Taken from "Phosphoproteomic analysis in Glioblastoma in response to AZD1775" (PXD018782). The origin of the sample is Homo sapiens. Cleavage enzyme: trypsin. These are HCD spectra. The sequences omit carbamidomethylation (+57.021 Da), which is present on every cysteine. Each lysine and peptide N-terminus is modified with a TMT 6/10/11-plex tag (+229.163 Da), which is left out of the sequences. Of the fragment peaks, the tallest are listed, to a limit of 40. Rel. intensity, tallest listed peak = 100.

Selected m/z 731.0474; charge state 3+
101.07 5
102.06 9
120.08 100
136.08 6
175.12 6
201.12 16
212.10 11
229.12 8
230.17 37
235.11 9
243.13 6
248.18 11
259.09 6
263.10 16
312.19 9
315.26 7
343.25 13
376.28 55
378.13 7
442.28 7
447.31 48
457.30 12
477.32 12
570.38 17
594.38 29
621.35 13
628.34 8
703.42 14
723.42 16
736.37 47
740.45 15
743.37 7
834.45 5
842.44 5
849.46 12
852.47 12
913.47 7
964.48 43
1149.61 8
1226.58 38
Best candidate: LYDDIDFDIEEFAK, 99%
Mods: only the fixed ones | Elemental formula: C96[13C]8H153N17[15N]2O32 | Precursor mass error: +3.0 ppm | Share of listed intensity explained: 79% | Bonds covered: 11 of 13 | Source protein: Cytosolic non-specific dipeptidase (CNDP2, Q96KP4) | Location: 276-289 | Observed mass: 2190.120 Da | Order taken from the database: Y2-D3, F7-D8
Peak annotations:
101.07 5 unknown
102.06 9 Imm-E
120.08 100 Imm-F
136.08 6 Imm-Y
175.12 6 unknown
201.12 16 int DI-CO
212.10 11 unknown
229.12 8 int DI
230.17 37 tag ion
235.11 9 int DF-CO
243.13 6 int IE
248.18 11 unknown
259.09 6 int EE
263.10 16 int DF
312.19 9 unknown
315.26 7 a1+
343.25 13 b1+
376.28 55 y1+
378.13 7 int DFD
442.28 7 unknown
447.31 48 y2+
457.30 12 unknown
477.32 12 unknown
570.38 17 unknown
594.38 29 y3+
621.35 13 b3+
628.34 8 unknown
703.42 14 unknown
723.42 16 y4+
736.37 47 b4+
740.45 15 unknown
743.37 7 unknown
834.45 5 y5-H2O+
842.44 5 unknown
849.46 12 b5+
852.47 12 y5+
913.47 7 unknown
964.48 43 b6+
1149.61 8 unknown
1226.58 38 b8+